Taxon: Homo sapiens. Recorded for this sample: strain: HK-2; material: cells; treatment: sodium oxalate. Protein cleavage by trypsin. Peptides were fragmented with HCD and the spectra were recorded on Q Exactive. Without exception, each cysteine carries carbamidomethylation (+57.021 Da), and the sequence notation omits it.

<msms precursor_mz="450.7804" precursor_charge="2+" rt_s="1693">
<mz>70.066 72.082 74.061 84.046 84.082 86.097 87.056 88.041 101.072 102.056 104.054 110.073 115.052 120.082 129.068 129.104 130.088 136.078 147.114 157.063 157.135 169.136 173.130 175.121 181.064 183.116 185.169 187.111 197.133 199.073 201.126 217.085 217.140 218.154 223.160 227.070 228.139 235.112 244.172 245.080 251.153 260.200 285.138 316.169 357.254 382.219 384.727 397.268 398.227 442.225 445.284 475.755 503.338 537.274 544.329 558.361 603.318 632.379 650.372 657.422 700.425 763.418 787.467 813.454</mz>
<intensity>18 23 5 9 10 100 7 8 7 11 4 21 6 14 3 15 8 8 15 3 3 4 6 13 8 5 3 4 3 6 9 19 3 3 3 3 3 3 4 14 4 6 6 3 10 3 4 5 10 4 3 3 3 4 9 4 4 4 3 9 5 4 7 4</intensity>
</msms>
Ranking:
- LSTIEPLK (prob. 0.65)
- ISTLEPLK (prob. 0.30)
The sequence fits with Ile and with Leu.
Observed mass: 899.546 Da
Fragment matches for the leading candidate:
mz,ion
70.066,immonium P
74.061,immonium T
84.046,immonium E-H2O
84.082,immonium K-NH3
86.097,immonium L/I
102.056,immonium E
129.104,y1-H2O
130.088,y1-NH3
147.114,y1
173.130,a2
183.116,b2-H2O
201.126,b2
260.200,y2
357.254,y3
700.425,y6
787.467,y7